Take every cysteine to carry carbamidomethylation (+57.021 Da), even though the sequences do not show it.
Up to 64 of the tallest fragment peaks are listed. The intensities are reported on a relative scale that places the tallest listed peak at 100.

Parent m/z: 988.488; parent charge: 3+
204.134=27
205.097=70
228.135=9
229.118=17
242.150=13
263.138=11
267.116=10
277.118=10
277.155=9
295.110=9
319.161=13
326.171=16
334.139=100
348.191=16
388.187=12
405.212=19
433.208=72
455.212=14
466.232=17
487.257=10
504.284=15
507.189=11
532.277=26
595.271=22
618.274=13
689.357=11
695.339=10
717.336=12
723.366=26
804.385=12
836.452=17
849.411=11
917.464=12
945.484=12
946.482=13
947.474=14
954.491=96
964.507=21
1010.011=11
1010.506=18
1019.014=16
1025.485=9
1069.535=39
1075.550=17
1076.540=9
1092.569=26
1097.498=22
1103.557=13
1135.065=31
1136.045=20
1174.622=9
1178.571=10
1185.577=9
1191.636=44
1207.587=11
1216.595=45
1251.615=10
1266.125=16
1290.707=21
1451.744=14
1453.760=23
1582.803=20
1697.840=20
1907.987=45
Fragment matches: y2 (204.134); b2 (205.097); internal VQ (228.135); internal EV (229.118); internal QL (242.150); internal VY (263.138); internal YM-CO (267.116); internal FE (277.118); internal YM (295.110); y3 (319.161); internal PID (326.171); b3 (334.139); a4 (405.212); b4 (433.208); internal EPID (455.212); y4 (466.232); a5 (504.284); b5 (532.277); y5 (595.271); internal PIDEY (618.274); b6 (695.339); y6 (723.366); y7 (836.452); y16-H2O++ (945.484); y8-NH3 (947.474); y16++ (954.491); y8 (964.507); y17-H2O++ (1010.011); y17-NH3++ (1010.506); y17++ (1019.014); y18++ (1069.535); y9-NH3 (1075.550); y9 (1092.569); y19++ (1135.065); y10-NH3 (1174.622); y10 (1191.636); y20-H2O++ (1207.587); y20++ (1216.595); y21++ (1266.125); y11 (1290.707); y12 (1453.760); y13 (1582.803); y14 (1697.840); y16 (1907.987)
Proposed peptide: GFEVVYMTEPIDEYVVQQLKEFDGK [99%]
PTMs: none
Matched intensity: 82%
Bonds covered: 21 of 24
Order not shown by the fragments: G1-F2, P10-I11, G24-K25

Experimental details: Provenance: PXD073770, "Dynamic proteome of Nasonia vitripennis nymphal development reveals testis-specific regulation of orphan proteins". Sample source (organism): Nasonia vitripennis. Protease used: trypsin. The data come from Q Exactive HF.